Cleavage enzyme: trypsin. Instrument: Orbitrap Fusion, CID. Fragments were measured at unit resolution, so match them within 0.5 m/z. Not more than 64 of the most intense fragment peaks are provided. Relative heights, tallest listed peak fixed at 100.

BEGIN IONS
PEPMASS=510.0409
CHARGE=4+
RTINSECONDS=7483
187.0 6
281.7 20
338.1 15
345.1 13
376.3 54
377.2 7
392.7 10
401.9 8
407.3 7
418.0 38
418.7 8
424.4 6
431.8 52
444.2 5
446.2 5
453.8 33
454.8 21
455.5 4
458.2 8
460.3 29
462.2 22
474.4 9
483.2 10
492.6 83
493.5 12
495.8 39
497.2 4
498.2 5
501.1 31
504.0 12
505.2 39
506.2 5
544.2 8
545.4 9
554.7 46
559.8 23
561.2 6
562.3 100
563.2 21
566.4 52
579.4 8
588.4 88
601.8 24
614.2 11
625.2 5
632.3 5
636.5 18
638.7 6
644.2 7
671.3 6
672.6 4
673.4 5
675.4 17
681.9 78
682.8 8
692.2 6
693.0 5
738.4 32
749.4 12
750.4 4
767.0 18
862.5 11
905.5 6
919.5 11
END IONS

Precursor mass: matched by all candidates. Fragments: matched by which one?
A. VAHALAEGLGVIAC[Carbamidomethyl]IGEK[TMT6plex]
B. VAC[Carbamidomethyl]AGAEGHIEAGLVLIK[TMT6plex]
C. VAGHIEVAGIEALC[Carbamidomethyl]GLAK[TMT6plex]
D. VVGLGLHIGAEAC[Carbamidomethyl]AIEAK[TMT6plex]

A

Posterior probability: 99%
Fragment annotation:
y3(2+)	281.7
y4(2+)	338.1
y1	376.3
y1 iso1	377.2
b9(2+)	431.8
y6(2+)	453.8
b10(2+)	460.3
y2	505.2
y2 iso1	506.2
y3-H2O	544.2
y8(2+)	559.8
y3	562.3
y3 iso1	563.2
b12(2+)	566.4
y9-H2O(2+)	579.4
y9(2+)	588.4
b13(2+)	601.8
y4	675.4
b14(2+)	681.9
b7	692.2
b15(2+) or y12(2+)	738.4
b8	749.4
b8 iso1	750.4
b16(2+)	767.0
b9	862.5
b10	919.5